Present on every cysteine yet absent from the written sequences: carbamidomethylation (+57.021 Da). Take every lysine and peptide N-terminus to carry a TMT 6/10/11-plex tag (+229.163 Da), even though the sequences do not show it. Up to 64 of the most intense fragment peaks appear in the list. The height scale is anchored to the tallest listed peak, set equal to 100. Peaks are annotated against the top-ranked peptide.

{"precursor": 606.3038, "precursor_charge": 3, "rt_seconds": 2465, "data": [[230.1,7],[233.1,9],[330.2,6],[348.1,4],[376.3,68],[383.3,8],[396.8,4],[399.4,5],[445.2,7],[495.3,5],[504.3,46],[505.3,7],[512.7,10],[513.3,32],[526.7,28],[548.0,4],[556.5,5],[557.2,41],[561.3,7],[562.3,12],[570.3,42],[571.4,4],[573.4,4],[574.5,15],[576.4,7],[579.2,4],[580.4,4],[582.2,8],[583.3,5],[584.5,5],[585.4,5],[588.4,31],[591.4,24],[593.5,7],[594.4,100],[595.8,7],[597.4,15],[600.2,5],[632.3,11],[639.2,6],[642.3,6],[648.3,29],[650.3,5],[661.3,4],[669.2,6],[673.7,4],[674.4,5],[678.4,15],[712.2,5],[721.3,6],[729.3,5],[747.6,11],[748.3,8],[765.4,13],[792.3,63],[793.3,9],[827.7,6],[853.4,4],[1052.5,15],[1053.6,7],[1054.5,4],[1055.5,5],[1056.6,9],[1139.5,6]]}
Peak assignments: 376.3 [y_1], 383.3 [y_5 2+], 445.2 [b_5 2+], 504.3 [y_2], 505.3 [y_2 isotope], 513.3 [y_7 2+], 526.7 [b_6 2+], 561.3 [b_7-H2O 2+], 570.3 [b_7 2+], 573.4 [y_3-H2O], 591.4 [y_3], 593.5 [y_8 2+], 632.3 [b_3], 648.3 [b_9-H2O 2+], 678.4 [y_4], 721.3 [b_10 2+], 765.4 [y_5], 792.3 [b_4], 793.3 [b_4 isotope], 1052.5 [b_6], 1053.6 [b_6 isotope], 1139.5 [b_7]
Suggested sequence: CELCPYSSSQK 99%
Formula: C71[13C]8H127N17[15N]2O25S2
Calculated monoisotopic mass: 1815.8901 Da
Precursor mass error: -0.3 ppm
Order not fixed by the main ion series: C1-L3

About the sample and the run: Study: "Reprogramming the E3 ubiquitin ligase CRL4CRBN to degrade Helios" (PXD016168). Sample: Homo sapiens. Experimental condition: run type: fraction series; strain: Jurkat; material: cells; health: T-cell acute lymphoblastic leukemia cell line; time: 4 hours; tmt channels: vehicle (DMSO) x3, ALV1 1 µM, ALV2 1 µM; fraction: 6. Digestion was done with trypsin. Instrument: Orbitrap Fusion Lumos, CID. The fragment scans are low resolution (about ±0.5 m/z).